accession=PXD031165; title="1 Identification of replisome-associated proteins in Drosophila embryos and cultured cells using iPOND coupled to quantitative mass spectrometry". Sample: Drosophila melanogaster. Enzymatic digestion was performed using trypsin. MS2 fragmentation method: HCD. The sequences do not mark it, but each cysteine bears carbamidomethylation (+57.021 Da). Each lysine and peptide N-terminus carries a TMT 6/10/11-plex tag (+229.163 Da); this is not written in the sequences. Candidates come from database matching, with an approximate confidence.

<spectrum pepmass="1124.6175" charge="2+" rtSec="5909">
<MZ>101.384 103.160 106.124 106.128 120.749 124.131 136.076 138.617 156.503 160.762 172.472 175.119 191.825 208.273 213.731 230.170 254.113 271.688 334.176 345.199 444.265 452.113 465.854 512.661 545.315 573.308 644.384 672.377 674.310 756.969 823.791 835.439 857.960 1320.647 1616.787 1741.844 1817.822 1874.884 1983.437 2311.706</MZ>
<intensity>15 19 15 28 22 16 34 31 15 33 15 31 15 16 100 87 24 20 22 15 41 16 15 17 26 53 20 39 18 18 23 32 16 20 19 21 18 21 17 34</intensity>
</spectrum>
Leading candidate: VDEVYAVESLIPSSLLER
Conf.: 90%
Calculated monoisotopic mass: 2247.2201 Da
Precursor error: +0.1 ppm
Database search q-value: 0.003
Organism: Drosophila melanogaster
Residues whose order the peaks leave open: V1-D2, A6-E17
Ion assignments: 175.119 y1, 444.265 b2, 573.308 b3, 672.377 b4, 835.439 b5, 545.315 a3, 644.384 a4, 334.176 VYA internal, 136.076 imm(Y), 230.170 tag ion